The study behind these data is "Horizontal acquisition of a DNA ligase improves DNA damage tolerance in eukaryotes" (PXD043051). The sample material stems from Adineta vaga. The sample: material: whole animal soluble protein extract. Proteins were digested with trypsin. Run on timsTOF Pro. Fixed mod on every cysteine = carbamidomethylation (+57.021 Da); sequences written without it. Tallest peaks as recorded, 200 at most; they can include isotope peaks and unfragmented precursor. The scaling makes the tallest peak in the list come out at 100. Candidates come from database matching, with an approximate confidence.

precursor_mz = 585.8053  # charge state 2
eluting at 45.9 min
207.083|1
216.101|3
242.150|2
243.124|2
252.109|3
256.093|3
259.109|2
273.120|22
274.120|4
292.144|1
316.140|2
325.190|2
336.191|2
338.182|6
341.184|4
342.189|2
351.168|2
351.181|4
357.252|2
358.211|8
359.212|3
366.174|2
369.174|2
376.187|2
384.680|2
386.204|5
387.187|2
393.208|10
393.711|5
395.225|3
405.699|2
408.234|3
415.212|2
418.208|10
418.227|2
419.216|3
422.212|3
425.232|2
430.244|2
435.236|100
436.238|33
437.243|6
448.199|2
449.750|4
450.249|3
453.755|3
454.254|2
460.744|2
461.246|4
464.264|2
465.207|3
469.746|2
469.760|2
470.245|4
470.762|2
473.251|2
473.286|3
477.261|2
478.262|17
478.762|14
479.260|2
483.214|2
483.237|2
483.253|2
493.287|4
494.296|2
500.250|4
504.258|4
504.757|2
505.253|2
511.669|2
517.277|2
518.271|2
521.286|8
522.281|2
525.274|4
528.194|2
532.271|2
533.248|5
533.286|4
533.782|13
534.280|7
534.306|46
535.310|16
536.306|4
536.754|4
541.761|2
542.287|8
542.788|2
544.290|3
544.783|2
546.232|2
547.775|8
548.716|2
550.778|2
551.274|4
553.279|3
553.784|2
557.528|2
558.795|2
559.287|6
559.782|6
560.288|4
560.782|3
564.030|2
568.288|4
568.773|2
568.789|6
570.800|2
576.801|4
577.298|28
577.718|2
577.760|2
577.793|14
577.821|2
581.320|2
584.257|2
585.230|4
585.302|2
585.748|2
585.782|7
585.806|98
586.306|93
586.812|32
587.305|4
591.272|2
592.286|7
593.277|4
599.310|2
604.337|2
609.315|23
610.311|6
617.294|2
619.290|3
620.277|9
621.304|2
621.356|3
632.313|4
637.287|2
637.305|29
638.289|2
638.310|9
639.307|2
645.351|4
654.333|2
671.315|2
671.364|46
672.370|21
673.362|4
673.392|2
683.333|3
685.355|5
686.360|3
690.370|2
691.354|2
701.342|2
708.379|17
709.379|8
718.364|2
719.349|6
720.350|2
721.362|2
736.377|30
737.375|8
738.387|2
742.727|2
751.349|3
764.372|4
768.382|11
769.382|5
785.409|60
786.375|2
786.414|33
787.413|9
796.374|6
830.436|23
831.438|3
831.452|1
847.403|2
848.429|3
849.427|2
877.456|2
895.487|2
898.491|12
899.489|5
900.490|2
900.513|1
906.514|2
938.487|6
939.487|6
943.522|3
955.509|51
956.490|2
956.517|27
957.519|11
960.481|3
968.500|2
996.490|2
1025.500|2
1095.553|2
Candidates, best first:
1. SQGINHVPYR	near certain
PTMs: none
Calculated mass: 1169.5942 Da
Mass error: +1.6 ppm
Share of listed intensity explained: 74%
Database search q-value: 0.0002
Measured neutral mass: 1169.596 Da
Peaks accounted for:
b2	216.101
internal-NH	252.109
b3-NH3	256.093
b3	273.120
b3 iso1	274.120
y2	338.182
internal-NHV	351.181
a4	358.211
a4 iso1	359.212
b4-NH3	369.174
b4	386.204
y6^2	393.208
y6^2 iso1	393.711
y3-NH3	418.208
y3-NH3 iso1	419.216
y3	435.236
y3 iso1	436.238
y3 iso2	437.243
y7^2	449.750
y7^2 iso1	450.249
internal-INHV	464.264
y8-NH3^2	469.746
y8^2	478.262
y8^2 iso1	478.762
y8^2 iso2	479.260
b5	500.250
y4-NH3	517.277
y9-NH3^2	533.782
y9-NH3^2 iso1	534.280
y4	534.306
y4 iso1	535.310
y9^2	542.287
y9^2 iso1	542.788
parent-H2O^2	576.801
parent-NH3^2	577.298
parent^2	585.806
parent^2 iso1	586.306
parent^2 iso2	586.812
a6	609.315
b6-H2O	619.290
b6-NH3	620.277
b6	637.305
b6 iso1	638.310
y5-NH3	654.333
y5	671.364
y5 iso1	672.370
a7	708.379
a7 iso1	709.379
b7-H2O	718.364
b7-NH3	719.349
b7-NH3 iso1	720.350
b7	736.377
b7 iso1	737.375
y6-NH3	768.382
y6-NH3 iso1	769.382
y6	785.409
y6 iso1	786.414
y6 iso2	787.413
y7	898.491
y7 iso1	899.489
y7 iso2	900.490
y8-NH3	938.487
y8-NH3 iso1	939.487
y8	955.509
y8 iso1	956.517
y8 iso2	957.519
a9	968.500
b9	996.490